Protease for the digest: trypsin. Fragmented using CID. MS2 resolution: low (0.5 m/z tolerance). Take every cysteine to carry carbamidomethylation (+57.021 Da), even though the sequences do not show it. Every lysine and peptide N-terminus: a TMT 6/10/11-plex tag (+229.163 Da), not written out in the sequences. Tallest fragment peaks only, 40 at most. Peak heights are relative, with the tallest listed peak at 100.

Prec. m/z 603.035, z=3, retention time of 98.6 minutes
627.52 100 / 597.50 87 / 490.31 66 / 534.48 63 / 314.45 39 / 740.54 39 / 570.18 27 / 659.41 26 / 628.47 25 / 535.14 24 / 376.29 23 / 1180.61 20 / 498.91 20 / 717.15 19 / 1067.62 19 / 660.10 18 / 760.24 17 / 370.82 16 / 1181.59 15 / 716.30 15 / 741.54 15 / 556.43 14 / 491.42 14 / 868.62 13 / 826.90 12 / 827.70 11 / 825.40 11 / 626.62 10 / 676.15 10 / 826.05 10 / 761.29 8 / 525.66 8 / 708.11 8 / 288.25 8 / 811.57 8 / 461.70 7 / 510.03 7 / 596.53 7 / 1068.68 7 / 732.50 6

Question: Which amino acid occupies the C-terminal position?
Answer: Lysine (K)

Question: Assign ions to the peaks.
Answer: 376.29: y1, 490.31: y2, 811.57: y5, 626.62: y9²⁺, 676.15: y10²⁺, 732.50: y11²⁺, 556.43: b3, 868.62: b6, 498.91: b7²⁺, 659.41: b10²⁺, 716.30: b11²⁺, 314.45: y3²⁺ or b4²⁺, 370.82: y4²⁺ or b5²⁺, 534.48: y7²⁺ or b8²⁺, 627.52: b4 or y3, 740.54: y4 or b5, 1067.62: y7 or b8, 1180.61: y8 or b9, 491.42: y2 13C

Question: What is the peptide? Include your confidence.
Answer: NIVALQQAIHNK, 99%

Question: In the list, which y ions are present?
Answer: y1, y2, y5, y9, y10 and y11.

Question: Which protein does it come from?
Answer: Tektin (TEKT4, A0A671THA7), residues 333 to 344.